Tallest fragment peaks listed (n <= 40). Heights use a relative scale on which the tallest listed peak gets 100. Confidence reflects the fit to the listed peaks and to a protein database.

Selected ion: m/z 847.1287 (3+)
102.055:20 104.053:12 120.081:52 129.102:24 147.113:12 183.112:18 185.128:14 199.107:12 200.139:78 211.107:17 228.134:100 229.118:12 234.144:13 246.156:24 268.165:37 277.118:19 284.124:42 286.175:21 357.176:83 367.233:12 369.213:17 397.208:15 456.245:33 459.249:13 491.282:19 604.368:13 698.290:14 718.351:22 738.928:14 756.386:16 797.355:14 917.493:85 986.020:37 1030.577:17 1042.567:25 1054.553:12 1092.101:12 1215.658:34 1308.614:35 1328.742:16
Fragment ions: y1 = 147.113, y2 = 234.144, y5 = 491.282, y6 = 604.368, y9 = 917.493, y9^2 = 459.249, y10 = 1030.577, y12 = 1215.658, y13 = 1328.742, y19^2 = 986.020, y20^2 = 1042.567, y21^2 = 1092.101, b2 = 228.134, b3 = 357.176, b4 = 456.245, y1-H2O = 129.102, b2-NH3 = 211.107, a2 = 200.139, int. EV = 229.118, imm. E = 102.055
Sequence: NLEVLGLDDNKIGQLPSELGSLSK
Estimated probability: 99%
Modified residues: none
Calculated mass: 2538.3541 Da
Error: +4.0 ppm
Intensity explained: 61%
Protein: Leucine-rich repeat and IQ domain-containing protein 4 (LRRIQ4, A6NIV6)
Protein positions: 327-350
Organism: Homo sapiens
Measured neutral mass: 2538.364 Da
Residues whose order the peaks leave open: N1-L2, G6-K11, G13-Q14, P16-E18, G20-L22

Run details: Taxonomy: Homo sapiens. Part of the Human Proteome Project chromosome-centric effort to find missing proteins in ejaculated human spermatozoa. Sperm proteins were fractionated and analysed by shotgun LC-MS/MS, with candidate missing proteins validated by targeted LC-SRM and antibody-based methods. Sample conditions: material: ejaculated spermatozoa. The peptides come from proteins digested with trypsin. For these spectra the fragmentation method was HCD.